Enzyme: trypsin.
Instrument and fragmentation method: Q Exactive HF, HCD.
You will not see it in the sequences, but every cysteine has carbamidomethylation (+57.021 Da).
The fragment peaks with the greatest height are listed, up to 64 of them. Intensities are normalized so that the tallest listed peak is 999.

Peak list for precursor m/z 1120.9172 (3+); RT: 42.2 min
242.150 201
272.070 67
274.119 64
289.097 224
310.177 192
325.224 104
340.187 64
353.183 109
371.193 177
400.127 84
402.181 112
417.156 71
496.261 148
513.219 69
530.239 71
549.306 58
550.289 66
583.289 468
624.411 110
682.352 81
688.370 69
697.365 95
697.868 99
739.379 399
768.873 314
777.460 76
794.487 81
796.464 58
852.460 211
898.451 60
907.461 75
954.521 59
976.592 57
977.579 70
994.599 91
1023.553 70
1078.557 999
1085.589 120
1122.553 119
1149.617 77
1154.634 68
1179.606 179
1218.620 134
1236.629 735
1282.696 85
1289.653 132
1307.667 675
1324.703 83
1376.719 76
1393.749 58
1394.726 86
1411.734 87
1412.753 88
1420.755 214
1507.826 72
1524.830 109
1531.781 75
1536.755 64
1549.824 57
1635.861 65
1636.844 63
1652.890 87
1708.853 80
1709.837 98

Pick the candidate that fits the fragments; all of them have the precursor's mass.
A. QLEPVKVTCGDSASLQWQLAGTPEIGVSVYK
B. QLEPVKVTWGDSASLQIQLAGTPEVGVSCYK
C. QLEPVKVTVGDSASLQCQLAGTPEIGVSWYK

C - QLEPVKVTVGDSASLQCQLAGTPEIGVSWYK. Ion types: b and y; matched: 5 for A, 6 for B and 20 for C.

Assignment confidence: very high, 99%
Ion assignments: 1078.557 [y(9)], 1236.629 [y(11)], 1307.667 [y(12)], 583.289 [y(4)], 739.379 [y(6)], 289.097 [internal QC], 1420.755 [y(13)], 852.460 [y(7)], 242.150 [b(2)], 310.177 [y(2)], 1179.606 [y(10)], 371.193 [b(3)], 496.261 [y(3)], 1218.620 [y(11)-18], 1289.653 [y(12)-18], 402.181 [internal LQC], 624.411 [internal PVKVTV], 1524.830 [b(15)], 353.183 [b(3)-18], 325.224 [internal PVK], 697.868 [b(14)-17^2], 697.365 [b(14)-18^2], 994.599 [b(9)], 1652.890 [b(16)], 1411.734 [b(14)], 1394.726 [b(14)-17], 1324.703 [b(13)], 682.352 [y(5)], 794.487 [b(7)], 1708.853 [y(15)], 1149.617 [b(11)-17], 777.460 [b(7)-17], 1531.781 [y(14)-17], 417.156 [internal QCQ], 530.239 [internal LQCQ], 977.579 [b(9)-17], 550.289 [b(5)-17], 1635.861 [b(16)-17], 274.119 [internal SW], 340.187 [internal LEP], 898.451 [b(17)-17^2], 1393.749 [b(14)-18], 549.306 [b(5)-18], 976.592 [b(9)-18]